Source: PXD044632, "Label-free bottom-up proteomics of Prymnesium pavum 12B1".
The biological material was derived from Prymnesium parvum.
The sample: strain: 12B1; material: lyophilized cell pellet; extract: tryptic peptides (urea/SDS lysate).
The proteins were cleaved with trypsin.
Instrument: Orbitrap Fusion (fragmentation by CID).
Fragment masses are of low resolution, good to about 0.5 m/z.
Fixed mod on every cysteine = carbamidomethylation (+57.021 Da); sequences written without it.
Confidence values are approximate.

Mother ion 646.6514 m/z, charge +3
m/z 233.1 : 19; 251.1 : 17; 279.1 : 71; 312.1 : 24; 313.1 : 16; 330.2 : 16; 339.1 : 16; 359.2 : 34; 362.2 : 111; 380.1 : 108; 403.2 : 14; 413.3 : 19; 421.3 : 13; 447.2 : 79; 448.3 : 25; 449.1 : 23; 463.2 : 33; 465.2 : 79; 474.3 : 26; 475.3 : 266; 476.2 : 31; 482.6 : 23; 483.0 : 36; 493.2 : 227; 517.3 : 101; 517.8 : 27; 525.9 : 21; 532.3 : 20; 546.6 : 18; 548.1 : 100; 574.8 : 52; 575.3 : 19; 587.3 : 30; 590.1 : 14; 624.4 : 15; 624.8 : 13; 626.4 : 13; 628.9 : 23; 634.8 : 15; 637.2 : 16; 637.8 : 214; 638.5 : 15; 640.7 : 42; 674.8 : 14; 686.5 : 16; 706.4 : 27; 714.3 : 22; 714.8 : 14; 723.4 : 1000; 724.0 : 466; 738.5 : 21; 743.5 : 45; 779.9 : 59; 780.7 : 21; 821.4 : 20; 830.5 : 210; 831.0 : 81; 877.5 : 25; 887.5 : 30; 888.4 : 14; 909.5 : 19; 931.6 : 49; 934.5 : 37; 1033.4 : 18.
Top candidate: YDTLPTVDPDFEKIER (confidence 99%)
Chemical formula: C87H132N20O30 | Calculated mass: 1936.9418 Da | Precursor error: -4.9 ppm | Intensity explained: 55% | Bonds covered: 6 of 15 | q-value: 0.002 | Protein's organism: Prymnesium parvum | Measured neutral mass: 1936.932 Da
Peak assignments:
m/z 233.1 : 19 (unassigned); 251.1 : 17 (unassigned); 279.1 : 71 (b2); 312.1 : 24 (unassigned); 313.1 : 16 (unassigned); 330.2 : 16 (unassigned); 339.1 : 16 (unassigned); 359.2 : 34 (unassigned); 362.2 : 111 (b3-H2O); 380.1 : 108 (b3); 403.2 : 14 (unassigned); 413.3 : 19 (unassigned); 421.3 : 13 (unassigned); 447.2 : 79 (unassigned); 448.3 : 25 (unassigned); 449.1 : 23 (unassigned); 463.2 : 33 (unassigned); 465.2 : 79 (unassigned); 474.3 : 26 (unassigned); 475.3 : 266 (b4-H2O); 476.2 : 31 (b4-H2O isotope); 482.6 : 23 (unassigned); 483.0 : 36 (unassigned); 493.2 : 227 (b4); 517.3 : 101 (y8²⁺); 517.8 : 27 (unassigned); 525.9 : 21 (unassigned); 532.3 : 20 (unassigned); 546.6 : 18 (unassigned); 548.1 : 100 (y14-H2O³⁺); 574.8 : 52 (y9²⁺); 575.3 : 19 (unassigned); 587.3 : 30 (unassigned); 590.1 : 14 (unassigned); 624.4 : 15 (unassigned); 624.8 : 13 (unassigned); 626.4 : 13 (unassigned); 628.9 : 23 (unassigned); 634.8 : 15 (unassigned); 637.2 : 16 (unassigned); 637.8 : 214 (unassigned); 638.5 : 15 (unassigned); 640.7 : 42 (unassigned); 674.8 : 14 (unassigned); 686.5 : 16 (unassigned); 706.4 : 27 (unassigned); 714.3 : 22 (unassigned); 714.8 : 14 (unassigned); 723.4 : 1000 (y12²⁺); 724.0 : 466 (unassigned); 738.5 : 21 (unassigned); 743.5 : 45 (unassigned); 779.9 : 59 (y13²⁺); 780.7 : 21 (unassigned); 821.4 : 20 (y6); 830.5 : 210 (y14²⁺); 831.0 : 81 (unassigned); 877.5 : 25 (unassigned); 887.5 : 30 (unassigned); 888.4 : 14 (unassigned); 909.5 : 19 (unassigned); 931.6 : 49 (unassigned); 934.5 : 37 (unassigned); 1033.4 : 18 (unassigned).